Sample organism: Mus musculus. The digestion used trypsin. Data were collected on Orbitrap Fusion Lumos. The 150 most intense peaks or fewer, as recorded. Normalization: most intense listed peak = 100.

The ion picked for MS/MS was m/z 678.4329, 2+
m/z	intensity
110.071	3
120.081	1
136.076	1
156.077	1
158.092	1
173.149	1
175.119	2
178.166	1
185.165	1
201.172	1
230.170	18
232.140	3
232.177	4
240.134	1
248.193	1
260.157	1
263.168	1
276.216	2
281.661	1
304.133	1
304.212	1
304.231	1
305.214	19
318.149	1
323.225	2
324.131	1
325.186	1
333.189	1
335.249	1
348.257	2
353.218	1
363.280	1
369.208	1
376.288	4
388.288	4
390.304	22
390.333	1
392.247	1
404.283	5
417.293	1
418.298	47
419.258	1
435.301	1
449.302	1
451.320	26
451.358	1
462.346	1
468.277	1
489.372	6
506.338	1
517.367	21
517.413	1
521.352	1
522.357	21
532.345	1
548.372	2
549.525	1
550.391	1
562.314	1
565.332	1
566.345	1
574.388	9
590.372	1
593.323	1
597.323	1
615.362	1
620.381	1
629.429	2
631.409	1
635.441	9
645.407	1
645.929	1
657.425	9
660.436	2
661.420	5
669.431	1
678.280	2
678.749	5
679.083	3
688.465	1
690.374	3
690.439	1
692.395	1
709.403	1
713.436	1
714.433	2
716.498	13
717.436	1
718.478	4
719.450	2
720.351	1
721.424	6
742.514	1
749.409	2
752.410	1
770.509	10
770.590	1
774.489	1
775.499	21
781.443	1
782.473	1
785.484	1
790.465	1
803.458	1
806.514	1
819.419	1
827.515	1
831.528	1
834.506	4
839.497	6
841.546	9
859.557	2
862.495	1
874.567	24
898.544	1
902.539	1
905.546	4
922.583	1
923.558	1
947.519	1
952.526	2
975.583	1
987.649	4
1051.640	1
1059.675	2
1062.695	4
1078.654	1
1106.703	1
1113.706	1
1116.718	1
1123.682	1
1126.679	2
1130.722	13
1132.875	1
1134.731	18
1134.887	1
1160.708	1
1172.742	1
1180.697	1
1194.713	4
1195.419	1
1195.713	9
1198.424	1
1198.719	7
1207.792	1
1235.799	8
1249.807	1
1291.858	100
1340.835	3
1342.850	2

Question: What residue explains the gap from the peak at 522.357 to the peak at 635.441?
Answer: The spacing of 113.084 matches leucine or isoleucine (L/I), whose residue mass is 113.084.

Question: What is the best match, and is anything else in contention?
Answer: [TMTpro]-IVGM[Oxidation]IAK[TMTpro] (99%)

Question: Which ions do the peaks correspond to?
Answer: internal-VGM[Oxidation] = 304.133, intact tag = 305.214, internal-GM[Oxidation]I = 318.149, a1 = 390.304, b1 = 418.298, y1 = 451.320, a2 = 489.372, b2 = 517.367, y2 = 522.357, b3 = 574.388, y3 = 635.441, b4-CH4SO = 657.425, precursor-H2O 2+ = 669.431, y4-CH4SO = 718.478, b4 = 721.424, b5-CH4SO = 770.509, y5-CH4SO = 775.499, y4 = 782.473, a5 = 806.514, b5 = 834.506, y5 = 839.497, b6-CH4SO = 841.546, y6-CH4SO = 874.567, b6 = 905.546

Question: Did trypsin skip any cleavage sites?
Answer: None were missed.

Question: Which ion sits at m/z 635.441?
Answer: Peak at m/z 635.441, assigned y3: the last 3 residues (IAK), charge 1+.

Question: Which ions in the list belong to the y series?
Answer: y1, y2, y3, y4 and y5.

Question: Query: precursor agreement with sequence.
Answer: Expected m/z 678.4324; deviation +0.7 ppm.